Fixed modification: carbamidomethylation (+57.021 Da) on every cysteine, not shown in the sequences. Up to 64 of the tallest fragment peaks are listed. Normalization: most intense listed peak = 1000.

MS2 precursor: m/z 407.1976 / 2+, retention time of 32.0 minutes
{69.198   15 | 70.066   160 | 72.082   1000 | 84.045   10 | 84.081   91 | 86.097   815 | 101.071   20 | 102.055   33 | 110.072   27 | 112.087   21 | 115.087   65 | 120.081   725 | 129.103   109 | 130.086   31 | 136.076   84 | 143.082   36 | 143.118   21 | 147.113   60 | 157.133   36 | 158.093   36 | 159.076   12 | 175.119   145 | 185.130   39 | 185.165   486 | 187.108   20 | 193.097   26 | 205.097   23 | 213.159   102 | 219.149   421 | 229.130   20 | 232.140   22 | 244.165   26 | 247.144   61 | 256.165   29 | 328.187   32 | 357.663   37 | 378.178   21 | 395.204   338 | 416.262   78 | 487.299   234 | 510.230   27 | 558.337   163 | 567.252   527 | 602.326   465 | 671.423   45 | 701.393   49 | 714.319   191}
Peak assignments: 175.119 -> y1; 232.140 -> y2; 395.204 -> y3; 510.230 -> y4; 567.252 -> y5; 714.319 -> y6; 357.663 -> y6++; 247.144 -> b2; 158.093 -> y1-NH3; 378.178 -> y3-NH3; 219.149 -> a2; 205.097 -> int. FG; 72.082 -> immonium V; 112.087 -> immonium R-NH3; 120.081 -> immonium F; 136.076 -> immonium Y
Sequence: VFGDYGR
Certainty: 0.99
Not ruled out: -
Modifications: none
Monoisotopic mass: 812.3817 Da
Precursor error: -1.3 ppm
Share of listed intensity explained: 52%
Bonds covered: 6 of 6
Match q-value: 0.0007
Likely also present: LVDAGIAR (2+, m/z 407.74): 213.159 -> b2; 328.187 -> b3; 416.262 -> y4; 487.299 -> y5; 602.326 -> y6; 701.393 -> y7

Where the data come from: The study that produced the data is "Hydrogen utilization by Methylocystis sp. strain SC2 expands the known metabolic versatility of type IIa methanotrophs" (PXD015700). The sample was sourced from Methylocystis hydrogenophila. Sample details: strain: SC2; material: cells. The proteins underwent trypsin digestion. The peptides were measured on Q Exactive.